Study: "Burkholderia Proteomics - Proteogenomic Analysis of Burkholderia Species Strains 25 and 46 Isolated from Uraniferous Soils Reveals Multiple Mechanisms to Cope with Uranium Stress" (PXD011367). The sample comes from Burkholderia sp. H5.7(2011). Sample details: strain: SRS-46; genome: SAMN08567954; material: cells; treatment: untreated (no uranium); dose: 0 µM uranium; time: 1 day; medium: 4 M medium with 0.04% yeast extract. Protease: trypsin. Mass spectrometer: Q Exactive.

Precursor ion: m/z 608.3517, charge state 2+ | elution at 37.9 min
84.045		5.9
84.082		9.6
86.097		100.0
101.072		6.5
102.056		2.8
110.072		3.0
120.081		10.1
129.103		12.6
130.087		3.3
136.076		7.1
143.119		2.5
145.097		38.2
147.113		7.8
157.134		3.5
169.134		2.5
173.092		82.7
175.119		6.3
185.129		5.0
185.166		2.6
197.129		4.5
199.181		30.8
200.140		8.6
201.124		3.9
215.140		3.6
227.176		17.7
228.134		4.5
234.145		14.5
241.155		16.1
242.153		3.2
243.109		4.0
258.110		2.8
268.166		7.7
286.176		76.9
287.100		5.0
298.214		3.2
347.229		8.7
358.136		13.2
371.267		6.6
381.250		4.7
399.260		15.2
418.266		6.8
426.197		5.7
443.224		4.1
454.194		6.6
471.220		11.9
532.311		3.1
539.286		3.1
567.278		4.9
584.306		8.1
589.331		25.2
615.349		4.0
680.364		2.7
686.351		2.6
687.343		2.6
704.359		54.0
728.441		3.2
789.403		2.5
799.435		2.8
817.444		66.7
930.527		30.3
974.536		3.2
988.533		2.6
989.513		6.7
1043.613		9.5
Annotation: {"86.097": "Imm-L/I", "173.092": "b2", "286.176": "b3", "817.444": "y8", "704.359": "y7", "145.097": "a2", "199.181": "internal-LL-CO", "930.527": "y9", "589.331": "y6", "227.176": "internal-LL", "399.260": "b4", "234.145": "y2", "358.136": "internal-DGNA", "129.103": "y1-H2O", "84.082": "Imm-K-NH3", "1043.613": "y10", "347.229": "y3", "147.113": "y1", "268.166": "b3-H2O", "418.266": "y4", "371.267": "a4", "185.129": "internal-AL", "287.100": "internal-DGN", "381.250": "b4-H2O", "243.109": "internal-GNA", "201.124": "internal-LS", "157.134": "internal-AL-CO", "130.087": "y1-NH3", "298.214": "internal-ALL", "532.311": "y5", "799.435": "y8-H2O", "686.351": "y7-H2O"}
Rank 1: TALLIDGNALSK (near certain)
Bonds covered: 10 of 11; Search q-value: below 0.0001; Measured neutral mass: 1214.689 Da; Order not fixed by the main ion series: T1-A2